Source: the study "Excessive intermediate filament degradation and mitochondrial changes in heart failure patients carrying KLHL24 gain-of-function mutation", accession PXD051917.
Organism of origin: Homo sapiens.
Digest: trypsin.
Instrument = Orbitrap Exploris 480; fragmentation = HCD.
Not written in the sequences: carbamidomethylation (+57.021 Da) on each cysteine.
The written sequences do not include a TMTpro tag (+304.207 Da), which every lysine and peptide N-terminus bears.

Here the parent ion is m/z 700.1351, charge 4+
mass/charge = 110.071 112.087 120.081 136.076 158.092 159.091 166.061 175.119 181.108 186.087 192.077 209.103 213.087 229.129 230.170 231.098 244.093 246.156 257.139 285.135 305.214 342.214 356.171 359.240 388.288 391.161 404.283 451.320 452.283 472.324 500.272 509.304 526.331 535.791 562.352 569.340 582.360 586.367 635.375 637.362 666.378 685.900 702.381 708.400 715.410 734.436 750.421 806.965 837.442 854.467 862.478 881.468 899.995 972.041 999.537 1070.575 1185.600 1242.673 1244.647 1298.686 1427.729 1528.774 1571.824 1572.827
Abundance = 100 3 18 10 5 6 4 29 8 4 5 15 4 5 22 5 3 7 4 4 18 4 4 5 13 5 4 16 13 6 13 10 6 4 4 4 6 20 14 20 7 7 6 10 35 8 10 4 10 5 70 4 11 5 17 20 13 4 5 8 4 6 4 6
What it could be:
- FGQAEKTELDAHFENLLAR (high)
Modified residues: only the fixed ones; Molecular formula: C113[13C]14H199N29[15N]4O37; Calculated mass: 2796.5056 Da; Precursor mass error: +2.0 ppm; Matched intensity: 82%; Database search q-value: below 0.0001; Protein match: Endophilin-B2 (SH3GLB2, Q9NR46); Species: Homo sapiens; Observed mass: 2796.511 Da
Peak assignments: [(175.119, "y1"), (246.156, "y2"), (359.240, "y3"), (472.324, "y4"), (586.367, "y5"), (715.410, "y6"), (862.478, "y7"), (999.537, "y8"), (500.272, "y8++"), (1070.575, "y9"), (535.791, "y9++"), (1185.600, "y10"), (1298.686, "y11"), (1427.729, "y12"), (1528.774, "y13"), (452.283, "b1"), (509.304, "b2"), (637.362, "b3"), (708.400, "b4"), (837.442, "b5"), (635.375, "b6++"), (685.900, "b7++"), (750.421, "b8++"), (806.965, "b9++"), (899.995, "b11++"), (158.092, "y1-NH3"), (229.129, "y2-NH3"), (342.214, "y3-NH3"), (569.340, "y5-NH3"), (972.041, "y14-H2O++"), (181.108, "internal AH-CO"), (186.087, "internal GQ"), (209.103, "internal AH"), (213.087, "internal TE-H2O"), (231.098, "internal TE"), (244.093, "internal EN"), (257.139, "internal HF-CO"), (285.135, "internal HF"), (356.171, "internal AHF"), (391.161, "internal FEN"), (562.352, "internal EK"), (734.436, "internal AEKT"), (110.071, "H immonium"), (112.087, "R-NH3 immonium"), (120.081, "F immonium"), (305.214, "tag ion")]